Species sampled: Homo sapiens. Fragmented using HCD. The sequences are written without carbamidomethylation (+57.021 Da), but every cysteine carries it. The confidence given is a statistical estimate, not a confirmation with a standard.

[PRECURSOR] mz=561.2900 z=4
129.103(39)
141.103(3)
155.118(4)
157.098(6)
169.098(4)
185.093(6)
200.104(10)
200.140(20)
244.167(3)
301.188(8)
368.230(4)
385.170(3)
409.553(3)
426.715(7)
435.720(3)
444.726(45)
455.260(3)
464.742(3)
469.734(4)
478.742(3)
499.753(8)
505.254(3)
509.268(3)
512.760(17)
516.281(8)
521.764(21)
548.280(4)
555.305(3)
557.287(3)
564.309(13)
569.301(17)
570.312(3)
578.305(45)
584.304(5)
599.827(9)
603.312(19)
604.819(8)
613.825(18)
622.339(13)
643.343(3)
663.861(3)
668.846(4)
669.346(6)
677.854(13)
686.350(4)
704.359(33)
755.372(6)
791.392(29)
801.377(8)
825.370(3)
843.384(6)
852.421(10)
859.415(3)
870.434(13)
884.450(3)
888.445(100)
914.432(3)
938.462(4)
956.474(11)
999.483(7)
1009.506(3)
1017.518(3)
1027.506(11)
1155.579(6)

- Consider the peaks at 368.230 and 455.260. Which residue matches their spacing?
  A gap of 87.030 fits serine (S), residue mass 87.032.

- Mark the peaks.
  y2: 244.167
y3: 301.188
y5: 516.281
y6: 603.312
y7: 704.359
y8: 791.392
y9: 888.445
y9 2+: 444.726
b2: 200.140
b4: 368.230
b5: 455.260
b6: 584.304
b9: 884.450
b11 2+: 521.764
b12 2+: 578.305
b13 2+: 613.825
b13 3+: 409.553
b14 2+: 677.854
y1-H2O: 129.103
y7-H2O: 686.350
y9-H2O: 870.434
y9-H2O 2+: 435.720
y10-NH3: 999.483
y10-H2O 2+: 499.753
b11-H2O 2+: 512.760
b12-H2O 2+: 569.301
b13-H2O 2+: 604.819
b14-H2O 2+: 668.846
b14-NH3 2+: 669.346
int(AP-CO): 141.103
int(PS-CO): 157.098
int(AP): 169.098
int(PS): 185.093
int(AQ): 200.104
int(PASE): 385.170

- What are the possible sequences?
  1. KAPASEKGDGTLAQPSTSSQGPK | 0.99

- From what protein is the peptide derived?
  Myosin light chain kinase 2, skeletal/cardiac muscle (MYLK2, Q9H1R3), residues 55 to 77.

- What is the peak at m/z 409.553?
  Assignment for m/z 409.553: b13 3+, i.e. the first 13 residues (KAPASEKGDGTLA), charge 3+.

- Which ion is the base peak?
  m/z 888.445 is identified as y9, representing the last 9 residues (PSTSSQGPK), charge 1+.

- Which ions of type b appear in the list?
  b2, b4, b5, b6, b9, b11, b12, b13 and b14.